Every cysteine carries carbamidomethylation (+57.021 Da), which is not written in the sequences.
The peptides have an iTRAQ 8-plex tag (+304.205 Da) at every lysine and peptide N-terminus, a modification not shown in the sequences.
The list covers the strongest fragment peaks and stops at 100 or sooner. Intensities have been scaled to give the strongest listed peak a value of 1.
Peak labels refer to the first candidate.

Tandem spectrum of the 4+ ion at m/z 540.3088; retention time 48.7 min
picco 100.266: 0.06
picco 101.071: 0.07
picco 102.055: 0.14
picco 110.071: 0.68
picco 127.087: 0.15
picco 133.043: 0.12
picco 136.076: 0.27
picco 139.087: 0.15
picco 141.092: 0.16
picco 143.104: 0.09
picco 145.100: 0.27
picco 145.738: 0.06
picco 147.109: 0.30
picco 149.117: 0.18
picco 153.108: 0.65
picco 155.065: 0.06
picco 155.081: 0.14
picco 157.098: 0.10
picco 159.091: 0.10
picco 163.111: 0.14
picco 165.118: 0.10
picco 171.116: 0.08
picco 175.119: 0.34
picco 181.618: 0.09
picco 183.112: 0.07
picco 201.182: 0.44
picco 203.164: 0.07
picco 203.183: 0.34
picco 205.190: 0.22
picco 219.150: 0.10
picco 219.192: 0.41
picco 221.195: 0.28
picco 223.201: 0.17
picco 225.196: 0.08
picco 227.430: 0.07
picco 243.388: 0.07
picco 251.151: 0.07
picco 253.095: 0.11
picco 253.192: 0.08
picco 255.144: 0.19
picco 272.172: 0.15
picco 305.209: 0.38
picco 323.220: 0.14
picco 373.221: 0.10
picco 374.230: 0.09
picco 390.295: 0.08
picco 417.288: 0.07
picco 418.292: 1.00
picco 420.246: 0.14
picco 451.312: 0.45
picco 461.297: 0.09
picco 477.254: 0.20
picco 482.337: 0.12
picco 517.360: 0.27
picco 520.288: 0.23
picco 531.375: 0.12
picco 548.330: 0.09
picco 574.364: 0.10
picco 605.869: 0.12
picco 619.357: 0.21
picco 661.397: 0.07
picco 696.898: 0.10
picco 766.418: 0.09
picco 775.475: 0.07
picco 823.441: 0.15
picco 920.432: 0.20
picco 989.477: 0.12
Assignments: [(175.119, "y1 +R"), (272.172, "y2 +P"), (373.221, "y3 +T"), (520.288, "y4 +F"), (619.357, "y5 +V"), (766.418, "y6 +F"), (823.441, "y7 +G"), (418.292, "b1 +L"), (531.375, "b2 +L"), (482.337, "b3 2+ +K"), (696.898, "b7 2+"), (255.144, "y2-NH3"), (390.295, "a1"), (133.043, "imm. C(cam)"), (305.209, "tag ion")]
Call: LLKDCPGFVFTPR, confident, 99%
Modifications: only the fixed ones | Mass error: -7.8 ppm | Explained intensity: 28% | Cleavages seen: 10 of 12 | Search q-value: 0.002 | Observed mass: 2157.206 Da | Order not fixed by the main ion series: D4-P6

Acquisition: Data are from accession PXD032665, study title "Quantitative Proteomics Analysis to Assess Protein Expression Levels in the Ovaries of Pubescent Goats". The sample material stems from Capra hircus. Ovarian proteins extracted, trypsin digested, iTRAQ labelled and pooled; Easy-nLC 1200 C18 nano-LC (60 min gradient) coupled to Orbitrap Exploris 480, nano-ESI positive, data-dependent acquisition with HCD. The sample: strain: Anhui white goat; material: ovary; itraq mix: prepubertal and pubertal ovaries. Cleavage enzyme: trypsin.